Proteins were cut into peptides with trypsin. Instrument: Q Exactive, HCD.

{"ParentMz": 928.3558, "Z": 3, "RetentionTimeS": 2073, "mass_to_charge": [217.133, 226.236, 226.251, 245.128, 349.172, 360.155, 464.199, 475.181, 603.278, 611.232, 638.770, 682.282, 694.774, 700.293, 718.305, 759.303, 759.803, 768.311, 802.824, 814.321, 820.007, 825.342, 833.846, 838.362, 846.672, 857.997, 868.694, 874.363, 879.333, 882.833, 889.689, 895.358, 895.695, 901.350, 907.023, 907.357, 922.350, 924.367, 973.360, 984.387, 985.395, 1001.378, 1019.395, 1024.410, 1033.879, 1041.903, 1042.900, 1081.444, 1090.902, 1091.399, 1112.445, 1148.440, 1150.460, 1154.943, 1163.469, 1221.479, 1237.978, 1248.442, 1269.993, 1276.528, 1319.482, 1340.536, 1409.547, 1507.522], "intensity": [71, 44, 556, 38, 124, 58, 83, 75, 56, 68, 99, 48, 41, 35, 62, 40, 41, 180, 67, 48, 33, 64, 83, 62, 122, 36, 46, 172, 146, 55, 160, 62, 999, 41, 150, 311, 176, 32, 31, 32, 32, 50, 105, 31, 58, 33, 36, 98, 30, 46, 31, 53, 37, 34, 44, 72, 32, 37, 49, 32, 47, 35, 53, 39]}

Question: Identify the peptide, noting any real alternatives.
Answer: FPDDKDGEDEKSGDS[+79.9663]GGENLM[+15.9949]DSDK - fairly confident

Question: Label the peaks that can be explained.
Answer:
895.695,parent-H3PO4+++
907.357,parent-CH4SO+++ M+1
768.311,b14++
922.350,parent-H2O+++
907.023,parent-CH4SO+++
879.333,y24+++
349.172,y3
1019.395,b9
638.770,b11++
1081.444,y10
464.199,y4
833.846,y16-H3PO4++
475.181,b4
217.133,a2
611.232,y5
802.824,b15-H3PO4++
718.305,b6
838.362,y7
360.155,b3
603.278,b5
882.833,y16++
1409.547,y14-H3PO4
1148.440,b10
1001.378,b9-H2O
682.282,b12++
1091.399,y20++ M+1
1163.469,y22-H3PO4++
759.803,b14-NH3++
759.303,b14-H2O++
1507.522,y14
245.128,b2
1248.442,y11
1150.460,y11-H3PO4
700.293,b6-H2O
1154.943,y21++
1041.903,y20-H3PO4++
1276.528,b11
924.367,b18-H3PO4++
984.387,y19-H3PO4++
973.360,b18++
1090.902,y20++